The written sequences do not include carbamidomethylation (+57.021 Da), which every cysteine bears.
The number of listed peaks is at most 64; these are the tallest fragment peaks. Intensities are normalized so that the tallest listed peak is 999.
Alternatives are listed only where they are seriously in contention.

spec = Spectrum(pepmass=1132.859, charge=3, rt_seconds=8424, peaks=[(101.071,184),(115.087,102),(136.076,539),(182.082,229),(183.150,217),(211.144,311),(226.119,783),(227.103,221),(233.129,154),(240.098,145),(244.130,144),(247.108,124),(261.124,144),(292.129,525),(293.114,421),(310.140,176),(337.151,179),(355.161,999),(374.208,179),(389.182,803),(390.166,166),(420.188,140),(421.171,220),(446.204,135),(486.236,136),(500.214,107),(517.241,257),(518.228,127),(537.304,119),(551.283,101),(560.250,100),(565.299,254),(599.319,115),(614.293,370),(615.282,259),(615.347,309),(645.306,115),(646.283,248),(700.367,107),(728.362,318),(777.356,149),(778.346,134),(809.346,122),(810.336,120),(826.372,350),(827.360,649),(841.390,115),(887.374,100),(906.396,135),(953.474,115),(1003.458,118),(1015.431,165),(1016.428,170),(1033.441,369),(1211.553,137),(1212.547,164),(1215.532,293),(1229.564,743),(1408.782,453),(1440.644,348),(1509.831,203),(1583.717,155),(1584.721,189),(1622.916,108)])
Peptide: FGYGYGPYQPVPEQPLYPQPYQPQ[+0.9840]YQQY
Est. probability: 0.50
Not ruled out: FGYGYGPYQPVPEQPLYPQPYQ[+0.9840]PQYQQY (prob. 0.30); FGYGYGPYQPVPEQPLYPQPYQPQYQ[+0.9840]QY (prob. 0.10)
The fragments leave the site open.
Protein match: Statherin (STATH, P02808) | Protein positions: 33-60 | Protein's organism: Homo sapiens | Precursor neutral mass: 3395.555 Da
Annotated peaks, taking the likeliest candidate:
  101.071 immonium Q
  136.076 immonium Y
  182.082 y1
  292.129 y2-H2O
  293.114 y2-NH3
  310.140 y2
  337.151 PEQ-H2O internal
  355.161 PEQ internal
  374.208 PLY internal
  389.182 PYQ internal
  390.166 PQ[+0.9840]Y internal
  420.188 y3-H2O
  421.171 y3-NH3
  446.204 GPYQ internal
  486.236 PYQP internal
  517.241 QPYQ internal
  518.228 YQPQ[+0.9840] internal
  551.283 PVPEQ internal
  565.299 PEQPL internal
  599.319 PLYPQ internal
  614.293 PQPYQ internal
  615.282 PYQPQ[+0.9840] internal
  646.283 PQ[+0.9840]YQQ internal
  728.362 PEQPLY internal
  778.346 PYQPQ[+0.9840]Y internal
  810.336 y6-NH3
  827.360 y6
  887.374 b8-H2O
  1015.431 b9-H2O
  1016.428 b9-H2O iso1
  1033.441 b9
  1211.553 b11-H2O
  1212.547 b11-NH3
  1215.532 y9
  1229.564 b11
  1440.644 y11
  1583.717 b14
  1584.721 b14 iso1

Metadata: In terms of species, the sample is from Homo sapiens. The sample: material: stimulated saliva; extract: LysC and trypsin digest; method: nano-LC C18 reversed phase, Q Exactive HF, top12 DDA HCD. The method of fragmentation was HCD.